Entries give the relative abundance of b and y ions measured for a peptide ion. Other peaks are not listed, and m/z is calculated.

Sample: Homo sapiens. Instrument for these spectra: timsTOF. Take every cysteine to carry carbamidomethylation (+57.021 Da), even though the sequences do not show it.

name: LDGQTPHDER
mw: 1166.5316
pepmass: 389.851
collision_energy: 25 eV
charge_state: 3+
m_z: [278.627,304.162,327.154,377.678,419.188,432.696,470.218,527.731,556.247,653.300,754.348,864.385,882.406,939.428]
i: [37,45,22,26,54,28,53,41,99,100,30,19,15,13]
ann: ["y4 2+","y2","y5 2+","y6 2+","y3","b8 2+","y8 2+","y9 2+","y4","y5","y6","b8","y7","y8"]

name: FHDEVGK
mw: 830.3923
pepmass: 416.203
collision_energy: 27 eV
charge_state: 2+
m_z: [204.134,285.135,303.203,400.162,432.245,529.204,547.272,628.273,684.331,685.294]
i: [38,70,41,92,54,100,81,39,28,45]
ann: ["y2","b2","y3","b3","y4","b4","y5","b5","y6","b6"]

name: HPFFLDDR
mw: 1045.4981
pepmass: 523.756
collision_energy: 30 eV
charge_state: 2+
m_z: [235.119,290.146,382.187,405.173,518.257,529.256,665.325,757.367,812.394,872.394,909.446]
i: [24,58,26,35,47,36,73,10,100,16,96]
ann: ["b2","y2","b3","y3","y4","b4","y5","b6","y6","b7","y7"]

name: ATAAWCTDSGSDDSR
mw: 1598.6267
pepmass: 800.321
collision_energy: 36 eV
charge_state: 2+
m_z: [244.129,262.151,501.246,636.258,661.276,723.290,762.324,838.317,877.351,939.365,964.383,1021.404,1099.396,1108.436,1223.463,1285.475,1338.490,1356.512,1427.549]
i: [100,51,64,29,81,57,61,24,34,66,43,46,36,69,69,28,27,41,34]
ann: ["b3","y2","b5","y6","b6","y7","b7","y8","b8","y9","b9","b10","y10","b11","b12","y11","b13","y12","y13"]

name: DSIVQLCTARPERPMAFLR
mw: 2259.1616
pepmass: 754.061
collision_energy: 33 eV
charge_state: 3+
m_z: [415.219,435.271,445.755,543.277,558.803,656.361,672.372,722.896,734.402,763.891,859.453,890.503,923.482,973.017,1043.532,1370.673]
i: [42,23,73,21,27,42,56,53,100,80,63,37,74,56,82,33]
ann: ["b4","y3","y7 2+","b5","y9 2+","b6","y11 2+","y12 2+","y6","b13 2+","y14 2+","y7","y15 2+","y16 2+","b18 2+","b12"]

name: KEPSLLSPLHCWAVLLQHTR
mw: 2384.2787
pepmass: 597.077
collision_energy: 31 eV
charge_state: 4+
m_z: [258.145,384.230,413.226,442.230,541.284,555.314,631.832,642.338,654.368,668.398,710.867,755.430,760.390,767.452,809.924,815.935,859.451,866.466,866.521,915.993,937.558,972.535,1016.051,1123.637,1283.668]
i: [39,54,67,42,26,18,39,49,100,26,34,21,54,49,63,55,43,34,39,45,21,32,22,19,27]
ann: ["b2","y6 2+","y3","b4","y4","b5","b11 2+","y10 2+","y5","b6","y11 2+","b7","b13 2+","y6","b14 2+","y13 2+","y14 2+","b15 2+","y7","y15 2+","y8","y16 2+","y17 2+","y9","y10"]

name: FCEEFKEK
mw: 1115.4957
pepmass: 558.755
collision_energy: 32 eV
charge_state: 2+
m_z: [276.155,308.106,404.250,437.149,551.319,566.192,680.361,713.260,809.404,841.355,969.435,970.398]
i: [32,59,27,100,22,34,41,23,61,29,40,16]
ann: ["y2","b2","y3","b3","y4","b4","y5","b5","y6","b6","y7","b7"]

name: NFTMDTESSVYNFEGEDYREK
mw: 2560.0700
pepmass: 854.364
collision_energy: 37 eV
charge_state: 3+
m_z: [262.119,363.166,448.709,494.207,513.230,595.320,609.234,710.281,725.318,774.852,818.368,839.389,861.884,896.411,926.356,926.405,976.929,1013.388,1025.453,1034.443,1099.963,1150.487,1207.990]
i: [100,53,51,30,39,24,25,39,56,32,25,49,86,24,31,32,62,33,36,85,85,82,34]
ann: ["b2","b3","y7 2+","b4","y8 2+","y4","b5","b6","y11 2+","y12 2+","y13 2+","y6","y14 2+","y7","b8","y15 2+","y16 2+","b9","y8","y17 2+","y18 2+","y19 2+","b20 2+"]

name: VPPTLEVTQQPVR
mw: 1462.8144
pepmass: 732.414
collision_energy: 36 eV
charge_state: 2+
m_z: [371.240,395.229,499.299,508.313,627.357,637.356,728.405,736.424,827.473,837.472,956.516,965.530,1069.600,1093.589,1170.648,1267.700]
i: [76,75,36,41,27,18,100,36,75,46,38,24,24,32,30,78]
ann: ["y3","b4","y4","b5","y5","b6","y6","b7","y7","b8","y8","b9","y9","b10","y10","y11"]

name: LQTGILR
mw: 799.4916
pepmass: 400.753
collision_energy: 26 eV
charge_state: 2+
m_z: [242.150,288.203,343.198,400.219,458.309,513.303,687.415]
i: [6,10,10,17,5,5,100]
ann: ["b2","y2","b3","b4","y4","b5","y6"]

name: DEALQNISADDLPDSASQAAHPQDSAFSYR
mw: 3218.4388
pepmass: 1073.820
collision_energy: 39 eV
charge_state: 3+
m_z: [245.077,316.114,429.198,557.257,604.278,639.797,671.299,675.315,730.352,784.384,818.379,845.379,871.416,942.453,967.935,1024.477,1057.480,1070.490,1075.485,1081.990,1139.504,1172.507,1175.023,1218.539,1245.554,1275.081,1285.591,1332.102,1396.131,1477.682]
i: [56,88,85,52,46,32,85,65,27,58,55,29,34,34,69,24,38,35,100,53,22,31,57,50,20,48,26,63,38,39]
ann: ["b2","b3","b4","b5","y10 2+","y11 2+","b6","y12 2+","y6","b7","y15 2+","y7","b8","b9","y18 2+","y19 2+","b10","y9","b21 2+","y20 2+","y21 2+","b11","y22 2+","y23 2+","b24 2+","y24 2+","b12","y25 2+","y26 2+","y13"]

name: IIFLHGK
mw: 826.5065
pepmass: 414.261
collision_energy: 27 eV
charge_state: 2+
m_z: [204.134,341.193,374.244,454.277,601.346,714.430]
i: [18,30,5,47,100,55]
ann: ["y2","y3","b3","y4","y5","y6"]

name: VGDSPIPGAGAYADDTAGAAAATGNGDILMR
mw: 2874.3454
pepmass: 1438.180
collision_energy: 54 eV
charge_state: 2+
m_z: [569.293,647.354,723.367,794.404,851.426,1189.599,1489.743]
i: [34,100,71,76,90,71,48]
ann: ["b6","y5","b8","b9","b10","y12","y16"]

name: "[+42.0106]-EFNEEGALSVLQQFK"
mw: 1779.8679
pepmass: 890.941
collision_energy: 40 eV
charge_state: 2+
m_z: [294.181,319.129,422.240,433.172,550.298,562.214,663.382,691.257,748.278,762.451,819.316,849.483,932.400,962.567,1019.432,1033.604,1090.625,1219.668,1348.711]
i: [96,65,72,61,56,71,99,43,34,85,49,100,46,74,29,40,31,34,27]
ann: ["y2","b2","y3","b3","y4","b4","y5","b5","b6","y6","b7","y7","b8","y8","b9","y9","y10","y11","y12"]